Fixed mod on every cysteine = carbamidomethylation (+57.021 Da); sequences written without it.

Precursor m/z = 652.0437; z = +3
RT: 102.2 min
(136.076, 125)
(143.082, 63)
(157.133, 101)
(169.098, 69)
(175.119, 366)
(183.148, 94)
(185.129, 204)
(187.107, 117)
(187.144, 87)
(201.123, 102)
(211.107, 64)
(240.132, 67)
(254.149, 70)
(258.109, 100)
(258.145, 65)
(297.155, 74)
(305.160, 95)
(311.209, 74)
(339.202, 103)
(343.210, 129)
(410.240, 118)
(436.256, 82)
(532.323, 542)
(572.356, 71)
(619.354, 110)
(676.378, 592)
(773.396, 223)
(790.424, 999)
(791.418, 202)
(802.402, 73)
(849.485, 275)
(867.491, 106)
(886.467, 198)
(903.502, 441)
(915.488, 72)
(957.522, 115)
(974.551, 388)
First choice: LGPAAVSLGTIALNGSPIFR (moderate); else LGPAAVSLGTIAINGSPIFR (very weak)
I/L variants: identical fragment masses.
Measured neutral mass: 1953.109 Da
Ions assigned, assuming the first: y1 = 175.12; y4 = 532.32; y5 = 619.35; y6 = 676.38; y7 = 790.42; y8 = 903.50; y9 = 974.55; b4 = 339.20; b5 = 410.24; b10 = 867.49; y2-NH3 = 305.16; y7-NH3 = 773.40; y8-NH3 = 886.47; y9-NH3 = 957.52; b10-H2O = 849.49; a4 = 311.21; int(AA) = 143.08; int(IA-CO) = 157.13; int(PA) = 169.10; int(IA) = 185.13; int(VS) = 187.11; int(SL) = 201.12; int(PAA) = 240.13; int(AVS) = 258.15; int(GPAA) = 297.16

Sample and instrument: Source species: Microbacterium sp. The sample: strain: HG3. Digestion: trypsin. The instrument was Q Exactive HF.